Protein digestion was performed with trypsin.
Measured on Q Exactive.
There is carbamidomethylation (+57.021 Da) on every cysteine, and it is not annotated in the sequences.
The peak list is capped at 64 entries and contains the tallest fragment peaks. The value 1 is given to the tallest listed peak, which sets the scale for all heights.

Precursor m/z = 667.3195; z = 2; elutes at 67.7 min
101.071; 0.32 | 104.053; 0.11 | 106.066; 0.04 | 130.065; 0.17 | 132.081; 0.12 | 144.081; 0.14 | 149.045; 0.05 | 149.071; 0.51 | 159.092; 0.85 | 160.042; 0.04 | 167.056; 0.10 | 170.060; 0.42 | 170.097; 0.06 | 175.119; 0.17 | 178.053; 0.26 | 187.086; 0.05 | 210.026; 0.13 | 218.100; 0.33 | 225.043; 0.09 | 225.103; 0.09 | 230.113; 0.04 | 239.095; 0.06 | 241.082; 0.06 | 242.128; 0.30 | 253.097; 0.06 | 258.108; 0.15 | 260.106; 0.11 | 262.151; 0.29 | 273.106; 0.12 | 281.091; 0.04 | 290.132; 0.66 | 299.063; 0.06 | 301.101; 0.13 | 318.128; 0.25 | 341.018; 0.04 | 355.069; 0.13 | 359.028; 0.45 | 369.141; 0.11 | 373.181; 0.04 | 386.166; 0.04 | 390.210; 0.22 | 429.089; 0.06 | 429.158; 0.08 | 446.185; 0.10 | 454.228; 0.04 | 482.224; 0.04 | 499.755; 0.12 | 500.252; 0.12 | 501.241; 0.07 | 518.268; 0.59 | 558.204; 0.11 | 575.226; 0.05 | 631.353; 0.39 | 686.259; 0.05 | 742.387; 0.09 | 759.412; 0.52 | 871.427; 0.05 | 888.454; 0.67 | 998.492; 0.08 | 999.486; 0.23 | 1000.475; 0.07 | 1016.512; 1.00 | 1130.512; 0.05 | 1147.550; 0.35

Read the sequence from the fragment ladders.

The neutral mass of the precursor (m/z 667.3195, 2+) is 1332.624 Da.

In the y series, reading runs from the C-terminus and begins at water plus a proton (19.018):
y1 175.119: +156.101 = R
y2 262.151: +87.032 = S
y3 390.210: +128.059 = Q
y4 518.268: +128.058 = Q
y5 631.353: +113.085 = L/I
y6 759.412: +128.059 = Q
y7 888.454: +129.042 = E
y8 1016.512: +128.058 = Q
y9 1147.550: +131.038 = M
Spacing between the final y ion and MH+: 186.08 = W

b ions in order from the N-terminus, measured from a proton (1.007):
b2 318.128: +317.121 = a gap consistent with M + W
b3 446.185: +128.057 = Q
b4 575.226: +129.041 = E

Assigned peptide WMQEQIQQSR, theoretical mass 1332.624 Da. The ladders do not distinguish L from I.

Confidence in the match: 99%
Marked peaks: 1016.512 [y8], 159.092 [W immonium], 888.454 [y7], 290.132 [a2], 518.268 [y4], 759.412 [y6], 631.353 [y5], 1147.550 [y9], 101.071 [Q immonium], 262.151 [y2], 318.128 [b2], 999.486 [y8-NH3], 390.210 [y3], 175.119 [y1], 258.108 [int(QE)], 500.252 [y8-H2O++ isotope], 499.755 [y8-H2O++], 104.053 [M immonium], 260.106 [int(MQ)], 558.204 [b4-NH3], 446.185 [b3], 742.387 [y6-NH3], 429.158 [b3-NH3], 501.241 [y4-NH3], 575.226 [b4], 871.427 [y7-NH3], 686.259 [b5-NH3], 386.166 [int(QEQ)], 373.181 [y3-NH3], 230.113 [int(QE-CO)]